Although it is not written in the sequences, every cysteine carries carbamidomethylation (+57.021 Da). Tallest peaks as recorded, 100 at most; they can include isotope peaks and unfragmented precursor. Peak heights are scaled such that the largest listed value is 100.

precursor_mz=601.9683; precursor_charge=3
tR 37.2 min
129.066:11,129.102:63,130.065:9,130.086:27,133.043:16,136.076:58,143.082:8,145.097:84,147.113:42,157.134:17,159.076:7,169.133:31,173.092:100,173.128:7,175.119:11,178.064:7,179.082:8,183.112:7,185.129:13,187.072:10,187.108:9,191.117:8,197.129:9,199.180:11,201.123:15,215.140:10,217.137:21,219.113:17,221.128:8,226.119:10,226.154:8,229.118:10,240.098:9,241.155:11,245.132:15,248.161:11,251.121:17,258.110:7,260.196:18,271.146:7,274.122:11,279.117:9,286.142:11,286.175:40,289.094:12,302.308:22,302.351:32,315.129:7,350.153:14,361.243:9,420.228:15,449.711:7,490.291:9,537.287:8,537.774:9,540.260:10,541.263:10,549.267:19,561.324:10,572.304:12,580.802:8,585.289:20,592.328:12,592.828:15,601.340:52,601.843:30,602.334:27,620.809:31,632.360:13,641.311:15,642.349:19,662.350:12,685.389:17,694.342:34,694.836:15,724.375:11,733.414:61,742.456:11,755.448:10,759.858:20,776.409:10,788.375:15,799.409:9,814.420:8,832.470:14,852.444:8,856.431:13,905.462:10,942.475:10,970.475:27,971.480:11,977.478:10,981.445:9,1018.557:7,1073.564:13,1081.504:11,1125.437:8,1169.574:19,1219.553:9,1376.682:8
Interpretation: TALMFAAQNGHLECIK (prob. 0.99)
Molecular formula: C78H126N22O23S2
Monoisotopic mass: 1802.8808 Da
Error: +1.3 ppm
Intensity explained: 38%
Cleavages seen: 13 of 15
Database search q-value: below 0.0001
Annotation: 147.113 y1 +K, 260.196 y2 +I, 420.228 y3 +C, 549.267 y4 +E, 662.350 y5 +L, 799.409 y6 +H, 856.431 y7 +G, 970.475 y8 +N, 1169.574 y10 +AQ, 585.289 y10²⁺, 620.809 y11²⁺ +A, 694.342 y12²⁺ +F, 759.858 y13²⁺ +M, 173.092 b2 +TA, 286.175 b3 +L, 129.102 y1-H2O, 130.086 y1-NH3, 1081.504 y9-NH3, 541.263 y9-NH3²⁺, 145.097 a2, 350.153 MFA internal, 133.043 immonium C(cam), 971.480 y8 M+1
Probably co-isolated: TNKDIICQVTAAELTK, charge 3, m/z 602.32; its peaks: 248.161 y2, 361.243 y3, 561.324 y5, 572.304 b5, 632.360 y6, 685.389 b6, 832.470 y8

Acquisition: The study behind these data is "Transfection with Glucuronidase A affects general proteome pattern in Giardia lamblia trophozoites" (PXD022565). Sample species: Giardia duodenalis assemblage B. The sample: strain: WBC6; material: trophozoites; genotype: wild type (untransfected); medium: modified TYI-S-33. Proteolysis was carried out with trypsin. The measurements used Q Exactive HF as the mass spectrometer and HCD for fragmentation.